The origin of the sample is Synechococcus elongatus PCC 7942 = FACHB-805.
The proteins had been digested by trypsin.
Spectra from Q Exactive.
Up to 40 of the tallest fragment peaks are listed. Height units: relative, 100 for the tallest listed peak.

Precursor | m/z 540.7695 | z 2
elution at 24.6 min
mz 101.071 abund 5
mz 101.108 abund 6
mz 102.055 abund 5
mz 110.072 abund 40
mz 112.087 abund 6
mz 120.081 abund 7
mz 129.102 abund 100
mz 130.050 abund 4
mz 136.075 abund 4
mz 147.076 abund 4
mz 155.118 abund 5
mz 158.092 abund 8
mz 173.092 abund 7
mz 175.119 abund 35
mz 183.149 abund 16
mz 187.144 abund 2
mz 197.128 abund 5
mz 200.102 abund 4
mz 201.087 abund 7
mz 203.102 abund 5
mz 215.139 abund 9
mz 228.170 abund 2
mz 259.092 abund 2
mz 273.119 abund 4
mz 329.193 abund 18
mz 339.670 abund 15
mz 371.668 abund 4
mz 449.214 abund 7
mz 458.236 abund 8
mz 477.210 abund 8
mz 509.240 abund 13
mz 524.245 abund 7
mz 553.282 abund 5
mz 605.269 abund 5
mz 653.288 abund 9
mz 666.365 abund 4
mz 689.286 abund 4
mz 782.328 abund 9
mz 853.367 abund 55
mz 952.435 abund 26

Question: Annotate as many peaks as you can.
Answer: 175.119 y1, 524.245 y4, 653.288 y5, 782.328 y6, 853.367 y7, 952.435 y8, 228.170 b2, 158.092 y1-NH3, 273.119 y2-NH3, 101.108 a1, 102.055 immonium E, 112.087 immonium R-NH3, 120.081 immonium F

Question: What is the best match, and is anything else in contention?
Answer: KVAEEFSDR, 99%

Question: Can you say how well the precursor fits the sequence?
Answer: Error in ppm: -0.3 (calculated m/z 540.7696).

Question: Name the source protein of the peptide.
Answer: Thioredoxin reductase (Synpcc7942_0623, Q31QL4), residues 391 to 399; number of other genes with the same peptide: 1.

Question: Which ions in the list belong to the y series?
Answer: y1, y4, y5, y6, y7 and y8.